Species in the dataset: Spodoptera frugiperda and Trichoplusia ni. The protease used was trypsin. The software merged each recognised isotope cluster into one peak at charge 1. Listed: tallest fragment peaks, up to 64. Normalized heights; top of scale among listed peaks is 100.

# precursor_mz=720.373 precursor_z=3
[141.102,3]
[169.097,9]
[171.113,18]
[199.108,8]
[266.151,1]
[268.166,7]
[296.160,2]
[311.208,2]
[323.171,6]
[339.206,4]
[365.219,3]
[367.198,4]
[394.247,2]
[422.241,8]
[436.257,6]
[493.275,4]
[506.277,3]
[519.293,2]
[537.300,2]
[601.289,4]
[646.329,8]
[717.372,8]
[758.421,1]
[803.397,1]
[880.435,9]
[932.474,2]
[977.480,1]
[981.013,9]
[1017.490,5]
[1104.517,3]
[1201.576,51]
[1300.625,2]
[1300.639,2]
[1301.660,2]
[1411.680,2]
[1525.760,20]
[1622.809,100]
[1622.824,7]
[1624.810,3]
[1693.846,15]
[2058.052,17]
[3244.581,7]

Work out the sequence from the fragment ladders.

From precursor m/z 720.373 and charge 3+, the neutral mass comes to 2158.097 Da.

y ions: C-terminus first, starting mass water plus a proton (19.018):
y(n) 646.329: +627.311 = a gap, left open
y(n) 717.372: +71.043 = A
y(n) 880.435: +163.063 = Y
y(n) 1017.490: +137.055 = H
y(n) 1104.517: +87.027 = S
y(n) 1201.576: +97.059 = P
y(n) 1300.639: +99.063 = V
y(n) 1525.760: +225.121 = possibly P + Q (order not shown)
y(n) 1622.809: +97.049 = P
y(n) 1693.846: +71.037 = A
y(n) 2058.052: +364.206 = a gap, left open
Going from the last y ion to the whole peptide (MH+): 101.05 = T

b series, N-terminal end first, starting from the mass of a proton (1.007):
b2 199.108: +198.101 = possibly P + T (order not shown)
b3 296.160: +97.052 = P
b4 367.198: +71.038 = A
b6 537.300: +170.102 = possibly A + V, or G + L/I (order not shown)

The complement of y 2058.052 lies 97.05 from b 199.108: P
The complement of y 1693.846 lies 99.07 from b 367.198: V

Result: TPPAVAP(225.121 Da)VPSHYA(627.311 Da), incomplete where a mass is shown.

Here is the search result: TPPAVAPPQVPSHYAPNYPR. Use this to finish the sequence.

- PQ: calculated 225.111, observed 225.121
- PNYPR: calculated 627.313, observed 627.311
Total: 2158.096 Da calculated, 2158.097 Da from the precursor.

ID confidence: almost certain
Ions assigned: 1622.809 [y14]; 1201.576 [y10]; 1525.760 [y13]; 171.113 [a2]; 2058.052 [y19]; 1693.846 [y15]; 169.097 [int(PA)]; 981.013 [y18 2+]; 880.435 [y7]; 646.329 [y5]; 717.372 [y6]; 422.241 [int(PPQV)]; 199.108 [b2]; 268.166 [a3]; 436.257 [int(PPAVA)]; 323.171 [int(PPQ)]; 1017.490 [y8]; 601.289 [y10 2+]; 367.198 [b4]; 141.102 [int(PA-CO)]; 1104.517 [y9]; 365.219 [int(PPAV)]; 296.160 [b3]; 932.474 [y17 2+]; 1300.639 [y11]; 537.300 [b6]; 519.293 [b6-H2O]; 1411.680 [y12-NH3]; 803.397 [y14-NH3 2+]; 266.151 [int(PPA)]